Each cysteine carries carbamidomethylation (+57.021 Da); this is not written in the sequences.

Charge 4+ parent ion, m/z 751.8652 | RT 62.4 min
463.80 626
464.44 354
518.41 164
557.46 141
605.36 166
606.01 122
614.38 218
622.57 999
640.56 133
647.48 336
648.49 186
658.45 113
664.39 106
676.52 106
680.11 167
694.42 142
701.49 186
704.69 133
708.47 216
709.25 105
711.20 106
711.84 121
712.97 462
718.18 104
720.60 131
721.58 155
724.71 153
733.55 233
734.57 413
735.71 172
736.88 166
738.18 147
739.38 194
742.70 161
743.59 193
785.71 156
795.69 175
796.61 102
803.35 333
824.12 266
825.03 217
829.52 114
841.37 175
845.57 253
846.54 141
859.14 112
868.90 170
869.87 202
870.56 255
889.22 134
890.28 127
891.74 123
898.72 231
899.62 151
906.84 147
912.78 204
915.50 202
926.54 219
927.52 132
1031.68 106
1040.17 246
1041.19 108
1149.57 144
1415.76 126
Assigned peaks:
* 463.80 = y10^2
* 557.46 = y5
* 605.36 = y13^2
* 614.38 = y6
* 647.48 = b8
* 648.49 = b8 iso1
* 701.49 = y7
* 708.47 = b16^2
* 795.69 = y17^2
* 824.12 = y18^2
* 829.52 = y9
* 870.56 = a11
* 898.72 = b20^2 or b11
* 926.54 = y10
* 927.52 = y10 iso1
* 1040.17 = b23^2
* 1415.76 = b16 or b32^2
Suggested sequence: GLPGPPGAPGPQGFQGPPGEPGEPGASGPMGPR (prob. 90%)
Chemical formula: C132H198N38O41S
Calculated mass: 3003.4297 Da
Precursor error: +0.7 ppm
Backbone bonds with an ion: 9 of 32
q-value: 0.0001
From protein: Collagen alpha-1(I) chain (Col1a1, P02454)
Species: Rattus norvegicus

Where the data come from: The sample was sourced from Rattus norvegicus. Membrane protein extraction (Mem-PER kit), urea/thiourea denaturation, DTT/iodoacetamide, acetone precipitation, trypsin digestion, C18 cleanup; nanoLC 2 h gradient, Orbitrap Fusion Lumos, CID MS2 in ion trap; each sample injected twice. Experimental condition: material: neonatal rat cardiomyocytes, membrane protein fraction. The peptides result from digestion with trypsin. MS instrument: Orbitrap Fusion Lumos. The fragment scans are low resolution (about ±0.5 m/z).